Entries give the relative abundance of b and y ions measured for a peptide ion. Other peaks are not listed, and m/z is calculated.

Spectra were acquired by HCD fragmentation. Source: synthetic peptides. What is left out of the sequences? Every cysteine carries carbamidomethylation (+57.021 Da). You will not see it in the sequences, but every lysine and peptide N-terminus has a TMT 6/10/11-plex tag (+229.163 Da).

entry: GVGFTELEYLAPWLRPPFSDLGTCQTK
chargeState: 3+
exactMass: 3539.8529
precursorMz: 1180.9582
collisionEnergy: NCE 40
ms2:
  287.192: 0.79  # b1
  376.276: 0.56  # y1
  386.260: 0.54  # b2
  443.282: 0.44  # b3
  477.323: 0.33  # y2
  590.350: 0.37  # b4
  605.382: 0.12  # y3
  691.398: 0.37  # b5
  765.413: 0.19  # y4
  790.403: 0.12  # y12(2+)
  820.440: 0.95  # b6
  866.460: 0.07  # y5
  923.482: 0.26  # y6
  933.524: 0.41  # b7
  981.538: 0.07  # b15(2+)
  1036.566: 0.49  # y7
  1062.567: 1.00  # b8
  1066.562: 0.11  # y16(2+)
  1102.080: 0.05  # y17(2+)
  1151.593: 0.08  # y8
  1158.622: 0.05  # y18(2+)
  1225.630: 0.44  # b9
  1238.625: 0.06  # y9
  1240.154: 0.06  # y19(2+)
  1253.154: 0.11  # b20(2+)
  1338.714: 0.28  # b10
  1385.693: 0.05  # y10
  1409.751: 0.23  # b11
  1579.799: 0.14  # y12
  1692.883: 0.07  # b13

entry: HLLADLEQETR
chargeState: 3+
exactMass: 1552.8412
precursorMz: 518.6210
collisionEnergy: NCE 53
ms2:
  175.119: 0.16  # y1
  184.118: 0.05  # b1(2+)
  240.660: 0.02  # b2(2+)
  276.167: 0.21  # y2
  367.229: 1.00  # b1
  390.234: 0.01  # b5(2+)
  405.209: 0.04  # y3
  480.313: 0.34  # b2
  533.268: 0.07  # y4
  593.397: 0.05  # b3
  662.310: 0.04  # y5
  664.434: 0.01  # b4
  775.394: 0.02  # y6
  779.461: 0.04  # b5

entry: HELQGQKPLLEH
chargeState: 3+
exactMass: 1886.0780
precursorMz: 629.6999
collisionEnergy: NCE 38
ms2:
  156.077: 1.00  # y1
  248.639: 0.03  # b2(2+)
  285.119: 0.17  # y2
  305.182: 0.03  # b3(2+)
  367.229: 0.20  # b1
  369.211: 0.09  # b4(2+)
  397.722: 0.05  # b5(2+)
  398.203: 0.10  # y3
  461.751: 0.02  # b6(2+)
  483.303: 0.02  # y6(2+)
  496.272: 0.31  # b2
  511.287: 0.02  # y4
  575.843: 0.01  # y8(2+)
  608.340: 0.15  # y5
  609.356: 0.24  # b3
  639.872: 0.05  # y9(2+)
  640.380: 0.73  # b7(2+)
  688.906: 0.08  # b8(2+)
  737.414: 0.14  # b4
  745.448: 0.34  # b9(2+)
  760.935: 0.01  # y11(2+)
  794.436: 0.06  # b5
  801.990: 0.18  # b10(2+)
  866.512: 0.23  # b11(2+)
  922.494: 0.11  # b6
  965.598: 0.02  # y6
  1150.678: 0.02  # y8

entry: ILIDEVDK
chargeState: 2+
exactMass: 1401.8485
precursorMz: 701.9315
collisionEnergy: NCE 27
ms2:
  343.254: 0.67  # b1
  376.276: 1.00  # y1
  456.338: 0.37  # b2
  491.303: 0.17  # y2
  569.422: 0.30  # b3
  590.371: 0.14  # y3
  684.449: 0.72  # b4
  719.414: 0.66  # y4
  813.492: 0.15  # b5
  834.441: 0.36  # y5
  912.560: 0.11  # b6
  947.525: 0.31  # y6
  1027.587: 0.56  # b7
  1060.609: 0.37  # y7